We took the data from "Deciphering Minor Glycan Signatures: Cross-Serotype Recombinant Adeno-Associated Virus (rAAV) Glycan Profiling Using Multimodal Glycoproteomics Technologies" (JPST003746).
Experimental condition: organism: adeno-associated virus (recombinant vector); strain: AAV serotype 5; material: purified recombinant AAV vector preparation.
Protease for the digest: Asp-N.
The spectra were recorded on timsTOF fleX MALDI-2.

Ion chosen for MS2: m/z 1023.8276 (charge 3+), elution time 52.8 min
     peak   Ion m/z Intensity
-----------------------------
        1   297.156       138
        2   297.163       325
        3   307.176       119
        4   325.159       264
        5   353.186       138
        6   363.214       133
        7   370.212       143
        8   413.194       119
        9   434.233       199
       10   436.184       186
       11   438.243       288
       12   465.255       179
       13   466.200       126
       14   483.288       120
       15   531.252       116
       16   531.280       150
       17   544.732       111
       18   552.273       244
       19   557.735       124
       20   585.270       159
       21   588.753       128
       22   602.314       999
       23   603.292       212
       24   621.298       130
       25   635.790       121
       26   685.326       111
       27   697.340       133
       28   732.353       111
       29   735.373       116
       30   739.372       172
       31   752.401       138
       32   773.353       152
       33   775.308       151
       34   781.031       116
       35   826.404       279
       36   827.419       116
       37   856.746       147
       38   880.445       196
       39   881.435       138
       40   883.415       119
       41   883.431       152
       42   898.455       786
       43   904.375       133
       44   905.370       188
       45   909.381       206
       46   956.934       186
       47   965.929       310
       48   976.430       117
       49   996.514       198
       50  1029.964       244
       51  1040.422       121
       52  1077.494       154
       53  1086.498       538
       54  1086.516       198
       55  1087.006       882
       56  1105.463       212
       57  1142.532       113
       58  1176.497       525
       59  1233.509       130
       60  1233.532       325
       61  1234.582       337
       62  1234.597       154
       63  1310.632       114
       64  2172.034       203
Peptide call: DSKPSTSSDAEAGPSGSQQLQIPAQPASSLGA [0.90]
Modified residues: none; Chemical formula: C126H205N37O52; Calculated mass: 3068.4534 Da; Error: +2.5 ppm; Explained intensity: 54%; Backbone bonds with an ion: 10 of 31; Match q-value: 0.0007; Neutral mass: 3068.461 Da; Order not fixed by the main ion series: D1-D9, P14-Q19, P23-Q25, P26-A32
Assigned peaks: 602.31 = y7 | 1087.01 = b22++ isotope | 898.46 = y10 | 1086.50 = b22++ | 1176.50 = b12 | 1234.58 = b25++ | 1233.53 = b13 | 965.93 = b20++ | 552.27 = PAQPAS internal | 1029.96 = b21++ | 1105.46 = b11 | 909.38 = b19++ | 2172.03 = b22 | 880.45 = y10-H2O | 905.37 = b9 | 956.93 = b20-H2O++ | 1077.49 = b22-H2O++ | 297.16 = PAQ internal | 881.44 = y10-NH3 | 588.75 = b12++ | 483.29 = QLQI internal | 976.43 = b10 | 544.73 = b11-NH3++ | 685.33 = b7-H2O